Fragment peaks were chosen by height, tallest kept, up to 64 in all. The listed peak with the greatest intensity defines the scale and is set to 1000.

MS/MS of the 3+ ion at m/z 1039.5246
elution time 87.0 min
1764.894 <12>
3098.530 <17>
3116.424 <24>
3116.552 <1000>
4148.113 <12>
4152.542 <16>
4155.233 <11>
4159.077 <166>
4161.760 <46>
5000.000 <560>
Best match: VNQEQEHFLINPFGLMYHEVTGSSLVK, probability 60%
Observed mass: 3115.552 Da
Ion assignments:
1764.894  y16
3116.552  precursor

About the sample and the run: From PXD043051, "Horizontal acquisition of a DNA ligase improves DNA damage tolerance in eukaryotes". The sample is from Adineta vaga. Sample conditions: material: whole animal soluble protein extract. Digest: trypsin. Source instrument: timsTOF Pro.